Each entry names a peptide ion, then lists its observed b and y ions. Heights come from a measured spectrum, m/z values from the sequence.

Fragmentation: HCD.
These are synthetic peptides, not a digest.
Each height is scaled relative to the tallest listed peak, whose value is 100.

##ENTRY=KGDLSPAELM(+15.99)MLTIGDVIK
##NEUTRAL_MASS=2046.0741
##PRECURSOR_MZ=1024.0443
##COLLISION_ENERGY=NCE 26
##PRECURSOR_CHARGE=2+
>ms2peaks
> 147.113;15 <y1>
> 260.197;44 <y2>
> 301.151;44 <b3>
> 359.265;46 <y3>
> 414.235;18 <b4>
> 474.292;8 <y4>
> 501.267;100 <b5>
> 531.314;54 <y5>
> 644.398;18 <y6>
> 669.357;10 <b7>
> 702.349;12 <b13++>
> 745.445;17 <y7>
> 773.915;10 <y14++>
> 798.399;52 <b8>
> 844.915;61 <b16++>
> 894.450;41 <b17++>
> 911.483;42 <b9>
> 950.992;33 <b18++>
> 959.997;31 <y18++>
> 1136.605;32 <y10>
> 1249.689;28 <y11>
> 1546.822;69 <y14>

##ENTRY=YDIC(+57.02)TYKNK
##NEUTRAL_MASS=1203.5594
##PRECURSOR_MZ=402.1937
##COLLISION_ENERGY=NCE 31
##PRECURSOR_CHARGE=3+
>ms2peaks
> 147.113;50 <y1>
> 261.156;37 <y2>
> 279.098;25 <b2>
> 389.251;28 <y3>
> 407.200;88 <y6++>
> 463.742;41 <y7++>
> 521.255;66 <y8++>
> 552.314;33 <y4>
> 653.362;56 <y5>
> 813.392;100 <y6>

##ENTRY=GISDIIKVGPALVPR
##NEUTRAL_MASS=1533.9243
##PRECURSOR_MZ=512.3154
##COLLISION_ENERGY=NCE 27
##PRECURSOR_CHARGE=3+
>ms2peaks
> 171.113;14 <b2>
> 175.119;1 <y1>
> 258.145;4 <b3>
> 272.172;4 <y2>
> 326.711;5 <y6++>
> 355.221;1 <y7++>
> 371.240;4 <y3>
> 373.172;4 <b4>
> 404.756;1 <y8++>
> 468.803;12 <y9++>
> 484.324;5 <y4>
> 486.256;3 <b5>
> 525.345;25 <y10++>
> 555.361;3 <y5>
> 581.887;15 <y11++>
> 599.340;1 <b6>
> 639.401;17 <y12++>
> 652.414;9 <y6>
> 682.917;100 <y13++>
> 709.436;21 <y7>
> 808.504;16 <y8>
> 826.503;1 <b8>
> 883.525;1 <b9>
> 936.599;5 <y9>
> 1049.683;1 <y10>
> 1051.615;1 <b11>

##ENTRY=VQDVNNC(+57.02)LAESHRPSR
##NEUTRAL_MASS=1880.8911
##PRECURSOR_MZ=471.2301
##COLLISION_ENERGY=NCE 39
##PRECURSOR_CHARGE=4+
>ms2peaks
> 175.119;21 <y1>
> 228.134;17 <b2>
> 262.151;1 <y2>
> 326.686;6 <y5++>
> 343.161;28 <b3>
> 359.204;29 <y3>
> 370.202;33 <y6++>
> 434.723;21 <y7++>
> 442.230;9 <b4>
> 470.241;100 <y8++>
> 515.305;13 <y4>
> 526.783;48 <y9++>
> 556.273;6 <b5>
> 606.799;12 <y10++>
> 663.820;6 <y11++>
> 670.315;3 <b6>
> 720.842;4 <y12++>
> 739.396;1 <y6>

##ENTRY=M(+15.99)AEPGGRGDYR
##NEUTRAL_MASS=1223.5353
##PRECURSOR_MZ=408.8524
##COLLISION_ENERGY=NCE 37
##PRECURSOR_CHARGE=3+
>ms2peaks
> 175.119;14 <y1>
> 219.080;5 <b2>
> 333.670;1 <y5++>
> 338.182;100 <y2>
> 348.122;2 <b3>
> 362.180;1 <y6++>
> 390.691;9 <y7++>
> 439.217;27 <y8++>
> 453.209;1 <y3>
> 503.739;1 <y9++>
> 510.231;5 <y4>
> 539.257;2 <y10++>